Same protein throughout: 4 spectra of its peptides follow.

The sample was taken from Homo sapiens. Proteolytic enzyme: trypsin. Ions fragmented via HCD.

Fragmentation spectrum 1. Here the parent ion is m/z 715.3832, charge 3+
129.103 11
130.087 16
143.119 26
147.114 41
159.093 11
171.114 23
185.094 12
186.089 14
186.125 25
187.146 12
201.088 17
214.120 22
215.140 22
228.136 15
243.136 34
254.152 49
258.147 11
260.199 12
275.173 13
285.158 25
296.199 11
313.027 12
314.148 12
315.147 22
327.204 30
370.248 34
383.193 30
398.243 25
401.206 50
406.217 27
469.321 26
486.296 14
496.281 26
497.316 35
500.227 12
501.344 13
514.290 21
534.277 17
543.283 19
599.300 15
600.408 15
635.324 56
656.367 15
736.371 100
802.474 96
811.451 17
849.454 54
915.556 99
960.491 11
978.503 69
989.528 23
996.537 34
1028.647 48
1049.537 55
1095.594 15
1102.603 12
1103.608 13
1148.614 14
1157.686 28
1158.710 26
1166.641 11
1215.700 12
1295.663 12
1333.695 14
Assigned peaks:
129.10	y1-H2O
130.09	y1-NH3
143.12	a2
147.11	y1
159.09	imm W
171.11	b2
228.14	b3
285.16	b4
314.15	int. QGQ
327.20	int. GGLV
370.25	a5
398.24	b5
497.32	b6
500.23	int. WQGQ
811.45	b8
996.54	b10
1095.59	b11
1166.64	b12
Assignment: GLGGLVWQGQVAELTTQMKK
Confidence in the match: probable, 90%

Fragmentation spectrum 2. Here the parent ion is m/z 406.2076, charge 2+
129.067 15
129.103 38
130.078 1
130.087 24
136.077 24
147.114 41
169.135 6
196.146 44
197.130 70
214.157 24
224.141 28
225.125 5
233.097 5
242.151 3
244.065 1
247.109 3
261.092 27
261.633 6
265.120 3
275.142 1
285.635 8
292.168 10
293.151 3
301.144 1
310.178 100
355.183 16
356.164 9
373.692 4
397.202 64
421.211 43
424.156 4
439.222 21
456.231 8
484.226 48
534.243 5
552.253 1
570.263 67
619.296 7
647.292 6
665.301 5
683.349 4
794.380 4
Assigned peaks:
129.10	y1-H2O
130.09	y1-NH3
136.08	imm Y
147.11	y1
214.16	a2
224.14	b2-H2O
225.13	b2-NH3
233.10	int. ME-CO
242.15	b2
261.09	int. ME
285.64	y4^2+
292.17	y2-H2O
293.15	y2-NH3
310.18	y2
355.18	b3-H2O
356.16	b3-NH3
397.20	parent-H2O^2+
421.21	y3-H2O
424.16	int. MEY
439.22	y3
484.23	b4-H2O
552.25	y4-H2O
570.26	y4
647.29	b5-H2O
665.30	b5
683.35	y5
Assignment: QIMEYK
Confidence in the match: secure, 99%

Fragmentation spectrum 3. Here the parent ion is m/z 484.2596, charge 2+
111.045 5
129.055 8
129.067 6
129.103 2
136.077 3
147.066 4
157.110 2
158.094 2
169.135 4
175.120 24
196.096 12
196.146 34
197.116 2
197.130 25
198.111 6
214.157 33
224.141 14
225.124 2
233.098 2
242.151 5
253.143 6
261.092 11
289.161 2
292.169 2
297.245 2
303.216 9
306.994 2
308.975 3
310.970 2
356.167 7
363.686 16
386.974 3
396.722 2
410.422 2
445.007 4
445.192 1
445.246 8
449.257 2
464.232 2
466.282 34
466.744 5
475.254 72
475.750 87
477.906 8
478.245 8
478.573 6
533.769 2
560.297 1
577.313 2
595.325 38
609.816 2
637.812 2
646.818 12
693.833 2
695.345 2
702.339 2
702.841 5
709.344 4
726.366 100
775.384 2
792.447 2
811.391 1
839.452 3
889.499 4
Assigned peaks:
136.08	imm Y
157.11	y1-H2O
158.09	y1-NH3
175.12	y1
214.16	a2
224.14	b2-H2O
225.12	b2-NH3
233.10	int. ME-CO
242.15	b2
261.09	int. ME
289.16	y4-H2O^2+
292.17	int. YK
303.22	y2
356.17	b3-NH3
363.69	y5^2+
449.26	y3-NH3
466.28	y3
475.25	parent-H2O^2+
475.75	parent-NH3^2+
577.31	y4-H2O
595.33	y4
709.34	y5-NH3
726.37	y5
775.38	b6-H2O
839.45	y6
Assignment: QIMEYKR
Confidence in the match: secure, 99%

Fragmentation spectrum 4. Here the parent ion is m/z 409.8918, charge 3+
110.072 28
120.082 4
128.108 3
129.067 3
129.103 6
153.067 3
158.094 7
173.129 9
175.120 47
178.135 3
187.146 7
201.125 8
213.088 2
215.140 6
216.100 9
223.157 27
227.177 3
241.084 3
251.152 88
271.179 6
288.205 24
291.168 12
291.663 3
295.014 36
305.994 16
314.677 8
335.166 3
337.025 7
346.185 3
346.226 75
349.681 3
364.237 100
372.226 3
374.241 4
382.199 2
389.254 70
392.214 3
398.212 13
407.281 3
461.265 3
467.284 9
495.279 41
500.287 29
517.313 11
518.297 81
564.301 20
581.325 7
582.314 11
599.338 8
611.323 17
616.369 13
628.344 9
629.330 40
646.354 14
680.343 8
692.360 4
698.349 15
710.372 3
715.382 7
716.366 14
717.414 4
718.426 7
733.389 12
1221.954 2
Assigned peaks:
110.07	imm H
158.09	y1-NH3
175.12	y1
187.15	int. TL-CO
215.14	int. TL
216.10	int. SQ
223.16	a2
227.18	int. LL
251.15	b2
271.18	y2-NH3
288.21	y2
314.68	y5-H2O^2+
346.23	b3-H2O
364.24	b3
372.23	y3-NH3
389.25	y3
467.28	a4
495.28	b4
500.29	y4-H2O
518.30	y4
564.30	b5-H2O
582.31	b5
628.34	y5-H2O
629.33	y5-NH3
646.35	y5
692.36	b6-H2O
710.37	b6
715.38	y6-H2O
716.37	y6-NH3
733.39	y6
Assignment: HLLMSQQ(+0.98)TLR
Confidence in the match: secure, 99%

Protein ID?
Putative ribosome-binding factor A, mitochondrial (RBFA, Q8N0V3).

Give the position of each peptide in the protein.
HLLMSQQTLR (165-174), QIMEYK (247-252), QIMEYKR (247-253), GLGGLVWQGQVAELTTQMKK (258-277).

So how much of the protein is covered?
Residues covered: 37; residues in the protein: 343; coverage: 11%.